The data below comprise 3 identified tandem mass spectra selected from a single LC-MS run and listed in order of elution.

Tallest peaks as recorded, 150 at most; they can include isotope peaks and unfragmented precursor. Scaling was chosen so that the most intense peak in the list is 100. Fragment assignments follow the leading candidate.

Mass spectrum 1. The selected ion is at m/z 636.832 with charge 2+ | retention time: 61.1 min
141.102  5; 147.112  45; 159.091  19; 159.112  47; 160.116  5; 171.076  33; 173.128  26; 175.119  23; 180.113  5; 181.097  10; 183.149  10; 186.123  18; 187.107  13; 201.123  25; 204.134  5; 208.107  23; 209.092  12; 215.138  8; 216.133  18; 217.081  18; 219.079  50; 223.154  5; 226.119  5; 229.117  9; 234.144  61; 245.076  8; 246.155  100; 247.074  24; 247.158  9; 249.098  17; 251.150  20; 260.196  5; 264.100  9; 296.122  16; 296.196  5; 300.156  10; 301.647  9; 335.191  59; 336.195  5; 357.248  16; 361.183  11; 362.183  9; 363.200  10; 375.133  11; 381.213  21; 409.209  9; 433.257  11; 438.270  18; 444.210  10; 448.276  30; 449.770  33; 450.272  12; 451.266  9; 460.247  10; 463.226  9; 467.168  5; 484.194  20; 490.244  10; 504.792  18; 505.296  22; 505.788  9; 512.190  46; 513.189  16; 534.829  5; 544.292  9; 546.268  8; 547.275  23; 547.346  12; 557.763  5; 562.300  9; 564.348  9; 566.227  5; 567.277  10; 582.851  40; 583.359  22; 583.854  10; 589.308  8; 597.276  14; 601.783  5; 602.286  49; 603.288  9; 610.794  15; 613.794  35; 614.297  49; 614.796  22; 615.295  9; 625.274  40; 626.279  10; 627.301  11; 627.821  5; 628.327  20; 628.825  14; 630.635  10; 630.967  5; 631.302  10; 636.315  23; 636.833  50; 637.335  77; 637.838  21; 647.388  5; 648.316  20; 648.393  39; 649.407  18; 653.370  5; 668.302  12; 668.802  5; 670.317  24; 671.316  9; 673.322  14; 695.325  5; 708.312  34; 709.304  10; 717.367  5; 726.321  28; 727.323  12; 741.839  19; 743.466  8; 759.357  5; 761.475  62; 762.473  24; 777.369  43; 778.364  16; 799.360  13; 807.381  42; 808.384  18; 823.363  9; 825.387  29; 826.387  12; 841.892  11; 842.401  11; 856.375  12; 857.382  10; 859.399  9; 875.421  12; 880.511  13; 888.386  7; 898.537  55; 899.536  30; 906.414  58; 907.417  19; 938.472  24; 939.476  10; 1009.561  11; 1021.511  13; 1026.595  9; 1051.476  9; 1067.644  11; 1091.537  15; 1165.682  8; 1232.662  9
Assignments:
m/z 637.335: precursor^2 13C
m/z 761.475: y7
m/z 234.144: y2
m/z 335.191: y3
m/z 898.537: y8
m/z 636.833: precursor^2
m/z 219.079: a2
m/z 512.190: b4
m/z 147.112: y1
m/z 807.381: b7-18
m/z 625.274: b5
m/z 648.393: y6
m/z 708.312: b6-18
m/z 449.770: y8^2
m/z 899.536: y8 13C
m/z 448.276: y4
m/z 825.387: b7
m/z 726.321: b6
m/z 762.473: y7 13C
m/z 247.074: b2
m/z 938.472: b8
m/z 505.296: y9-18^2 13C
m/z 637.838: precursor^2 13C2
m/z 484.194: a4
m/z 808.384: b7-18 13C
m/z 504.792: y9-18^2
m/z 216.133: y2-18
m/z 513.189: b4 13C
m/z 597.276: a5
m/z 1021.511: b9-18
m/z 547.346: y5
m/z 727.323: b6 13C
m/z 826.387: b7 13C
m/z 450.272: y8^2 13C
m/z 375.133: b3
m/z 1009.561: y9-17
m/z 626.279: b5 13C
m/z 939.476: b8 13C
m/z 451.266: int(HLTV)
m/z 1026.595: y9
m/z 743.466: y7-18
m/z 336.195: y3 13C
m/z 627.821: precursor-18^2
Match: DMQHLTVLTSK, very high, 99%
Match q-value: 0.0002
Protein match: Neuroendocrine convertase 2 (Pcsk2, P28841)
Location: 407-417

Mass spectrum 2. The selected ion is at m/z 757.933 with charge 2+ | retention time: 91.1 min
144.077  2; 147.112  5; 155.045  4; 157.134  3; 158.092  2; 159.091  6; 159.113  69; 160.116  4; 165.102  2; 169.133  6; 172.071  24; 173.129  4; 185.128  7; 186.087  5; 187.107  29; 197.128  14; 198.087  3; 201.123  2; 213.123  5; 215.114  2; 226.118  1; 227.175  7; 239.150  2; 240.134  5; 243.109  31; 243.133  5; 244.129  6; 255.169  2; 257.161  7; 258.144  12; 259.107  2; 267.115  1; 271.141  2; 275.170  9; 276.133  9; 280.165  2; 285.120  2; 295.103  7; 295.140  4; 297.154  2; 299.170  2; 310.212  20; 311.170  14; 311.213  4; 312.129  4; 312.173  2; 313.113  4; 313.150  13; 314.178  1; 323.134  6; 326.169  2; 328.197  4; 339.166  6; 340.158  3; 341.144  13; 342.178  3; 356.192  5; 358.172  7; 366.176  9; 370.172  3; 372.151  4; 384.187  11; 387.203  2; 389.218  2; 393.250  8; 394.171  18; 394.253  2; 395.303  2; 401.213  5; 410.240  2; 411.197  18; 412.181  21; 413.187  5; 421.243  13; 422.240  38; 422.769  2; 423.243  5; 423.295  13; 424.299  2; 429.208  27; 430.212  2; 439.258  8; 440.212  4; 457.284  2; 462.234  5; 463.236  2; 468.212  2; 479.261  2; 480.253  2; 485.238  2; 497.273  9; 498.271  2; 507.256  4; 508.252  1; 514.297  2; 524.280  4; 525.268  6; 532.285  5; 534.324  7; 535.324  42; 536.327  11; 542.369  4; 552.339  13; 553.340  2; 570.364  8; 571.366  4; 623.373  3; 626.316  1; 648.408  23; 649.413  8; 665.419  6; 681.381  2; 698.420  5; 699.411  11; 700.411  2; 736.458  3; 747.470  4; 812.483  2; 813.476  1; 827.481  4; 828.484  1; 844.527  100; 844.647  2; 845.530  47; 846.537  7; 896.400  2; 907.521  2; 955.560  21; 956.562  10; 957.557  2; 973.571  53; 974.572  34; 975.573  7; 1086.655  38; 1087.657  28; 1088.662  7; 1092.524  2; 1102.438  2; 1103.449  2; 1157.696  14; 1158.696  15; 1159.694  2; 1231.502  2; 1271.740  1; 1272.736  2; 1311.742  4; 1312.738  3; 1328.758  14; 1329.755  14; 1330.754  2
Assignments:
m/z 844.527: y7
m/z 159.113: a2
m/z 973.571: y8
m/z 845.530: y7 13C
m/z 535.324: y4
m/z 422.240: y3
m/z 1086.655: y9
m/z 974.572: y8 13C
m/z 243.109: int(GNA)
m/z 187.107: b2
m/z 1087.657: y9 13C
m/z 429.208: b5
m/z 172.071: int(GN)
m/z 648.408: y5
m/z 412.181: b5-17
m/z 955.560: y8-18
m/z 310.212: int(PVI)
m/z 411.197: b5-18
m/z 1158.696: y10 13C
m/z 1329.755: y12 13C
m/z 1157.696: y10
m/z 1328.758: y12
m/z 197.128: int(PV)
m/z 341.144: b4-17
m/z 423.295: int(PVIL)
m/z 258.144: y2-17
m/z 536.327: y4 13C
m/z 956.562: y8-18 13C
m/z 276.133: int(FQ)
m/z 275.170: y2
m/z 439.258: int(IEPV)
m/z 649.413: y5 13C
m/z 570.364: int(PVILF)
m/z 358.172: b4
m/z 846.537: y7 13C2
m/z 257.161: y2-18
m/z 1088.662: y9 13C2
m/z 975.573: y8 13C2
m/z 185.128: int(AI)
m/z 227.175: int(IL)
m/z 525.268: b6-17
m/z 169.133: int(PV-28)
m/z 244.129: b3
m/z 423.243: y3 13C
m/z 401.213: a5
m/z 147.112: y1
m/z 186.087: int(NA)
m/z 243.133: int(IE)
m/z 356.192: int(GNAI)
m/z 698.420: int(PVILFQ)
m/z 413.187: b5-17 13C
m/z 311.213: int(PVI) 13C
m/z 524.280: b6-18
m/z 571.366: int(PVILF) 13C
m/z 160.116: a2 13C
m/z 747.470: y6
m/z 157.134: int(AI-28)
m/z 342.178: int(VGNA)
m/z 340.158: b4-18
m/z 299.170: int(NAI)
m/z 271.141: int(VGN)
m/z 389.218: int(LFQ)
m/z 158.092: int(NA-28)
m/z 424.299: int(PVIL) 13C
m/z 430.212: b5 13C
m/z 422.769: y7^2
m/z 1272.736: y11 13C
m/z 326.169: int(EPV)
m/z 1159.694: y10 13C2
m/z 1330.754: y12 13C2
m/z 144.077: int(GN-28)
m/z 1271.740: y11
m/z 226.118: b3-18
Match: SVGNAIEPVILFQK, very high, 99%
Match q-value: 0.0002
Protein match: Microtubule-associated protein 1B (Map1b, P15205)
Location: 401-414

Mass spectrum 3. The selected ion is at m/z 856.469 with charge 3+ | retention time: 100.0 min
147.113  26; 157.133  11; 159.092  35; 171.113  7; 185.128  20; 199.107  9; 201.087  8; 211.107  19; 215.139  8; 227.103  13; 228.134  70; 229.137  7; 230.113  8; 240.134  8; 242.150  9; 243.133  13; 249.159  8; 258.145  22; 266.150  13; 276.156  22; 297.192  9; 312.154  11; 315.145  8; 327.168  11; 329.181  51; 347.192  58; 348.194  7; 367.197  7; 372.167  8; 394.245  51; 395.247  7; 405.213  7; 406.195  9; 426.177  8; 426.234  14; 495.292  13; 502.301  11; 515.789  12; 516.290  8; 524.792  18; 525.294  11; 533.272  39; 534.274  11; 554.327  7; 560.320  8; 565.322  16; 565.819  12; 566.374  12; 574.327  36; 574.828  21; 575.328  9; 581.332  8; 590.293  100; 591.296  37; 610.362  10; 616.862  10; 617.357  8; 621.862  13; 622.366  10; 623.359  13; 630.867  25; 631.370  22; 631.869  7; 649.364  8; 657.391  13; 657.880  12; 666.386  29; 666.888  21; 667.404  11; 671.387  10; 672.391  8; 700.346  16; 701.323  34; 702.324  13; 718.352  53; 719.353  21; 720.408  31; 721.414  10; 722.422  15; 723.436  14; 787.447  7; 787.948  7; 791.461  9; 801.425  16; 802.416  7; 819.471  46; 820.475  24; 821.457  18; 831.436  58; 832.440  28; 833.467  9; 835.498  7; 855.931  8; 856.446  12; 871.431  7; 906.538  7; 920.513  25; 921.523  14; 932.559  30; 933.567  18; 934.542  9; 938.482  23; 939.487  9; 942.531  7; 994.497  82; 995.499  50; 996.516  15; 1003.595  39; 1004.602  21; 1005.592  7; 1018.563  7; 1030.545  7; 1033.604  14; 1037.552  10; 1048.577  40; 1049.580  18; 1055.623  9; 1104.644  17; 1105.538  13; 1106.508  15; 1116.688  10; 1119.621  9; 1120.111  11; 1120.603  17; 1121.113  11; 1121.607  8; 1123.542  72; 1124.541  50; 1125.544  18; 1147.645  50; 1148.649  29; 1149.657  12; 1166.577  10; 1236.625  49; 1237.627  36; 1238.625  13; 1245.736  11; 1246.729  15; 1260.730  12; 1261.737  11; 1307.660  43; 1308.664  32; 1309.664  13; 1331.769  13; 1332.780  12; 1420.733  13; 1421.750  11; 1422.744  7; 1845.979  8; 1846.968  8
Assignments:
m/z 590.293: y5
m/z 994.497: y8
m/z 1123.542: y9
m/z 228.134: b2
m/z 831.436: y7
m/z 347.192: y3
m/z 718.352: y6
m/z 394.245: int(PPAK)
m/z 329.181: b3
m/z 995.499: y8 13C
m/z 1147.645: b12
m/z 1124.541: y9 13C
m/z 1236.625: y10
m/z 819.471: b8
m/z 1307.660: y11
m/z 1048.577: b11
m/z 533.272: y4
m/z 591.296: y5 13C
m/z 574.327: b12^2
m/z 1237.627: y10 13C
m/z 159.092: Imm-W
m/z 701.323: y6-17
m/z 1308.664: y11 13C
m/z 666.386: b14^2
m/z 1148.649: b12 13C
m/z 832.440: y7 13C
m/z 147.113: y1
m/z 630.867: b13^2
m/z 820.475: b8 13C
m/z 276.156: y2
m/z 631.370: b13^2 13C
m/z 258.145: y2-18
m/z 574.828: b12^2 13C
m/z 666.888: b14^2 13C
m/z 719.353: y6 13C
m/z 185.128: int(LA)
m/z 211.107: b2-17
m/z 524.792: b11^2
m/z 1049.580: b11 13C
m/z 1125.544: y9 13C2
m/z 700.346: y6-18
m/z 565.322: b12-18^2
m/z 1106.508: y9-17
m/z 722.422: b7
m/z 426.234: b4
m/z 1105.538: y9-18
m/z 1331.769: b14
m/z 621.862: b13-18^2
m/z 1238.625: y10 13C2
m/z 243.133: int(LE)
m/z 702.324: y6-17 13C
m/z 266.150: int(PPA)
m/z 1420.733: y12
m/z 1309.664: y11 13C2
m/z 1332.780: b14 13C
m/z 565.819: b12-18^2 13C
m/z 1260.730: b13
m/z 1149.657: b12 13C2
m/z 515.789: b11-18^2
m/z 327.168: int(QTP)
m/z 157.133: int(LA-28)
m/z 312.154: b3-17
m/z 534.274: y4 13C
m/z 525.294: b11^2 13C
m/z 1261.737: b13 13C
m/z 622.366: b13-18^2 13C
m/z 406.195: int(LEY)
m/z 199.107: int(TP)
m/z 242.150: int(LQ)
m/z 575.328: b12^2 13C2
m/z 297.192: int(PAK)
m/z 315.145: int(GWA)
m/z 1846.968: y17 13C
m/z 230.113: int(QT)
m/z 1845.979: y17
m/z 372.167: int(QGW)
m/z 516.290: b11-18^2 13C
m/z 215.139: int(LE-28)
m/z 201.087: int(AE)
m/z 395.247: int(PPAK) 13C
m/z 787.447: b16^2
m/z 631.869: b13^2 13C2
m/z 171.113: int(AV)
m/z 787.948: b16^2 13C
m/z 405.213: int(YLQ)
m/z 229.137: b2 13C
m/z 367.197: int(TPPA)
m/z 348.194: y3 13C
Match: VQTPPAKPSAAVLALEYLQGWAEK, very high, 99%
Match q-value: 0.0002
Protein match: Cholesin (Chlsn, Q5I0E3)
Location: 88-111

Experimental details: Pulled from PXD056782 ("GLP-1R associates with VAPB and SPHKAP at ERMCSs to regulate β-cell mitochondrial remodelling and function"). The sample was sourced from Rattus norvegicus. Experimental condition: material: beta cell line (insulinoma cells); extract: anti-FLAG co-immunoprecipitate, on-bead tryptic digest. The digest was prepared with trypsin. Tandem mass spectra were obtained on Q Exactive by means of HCD fragmentation.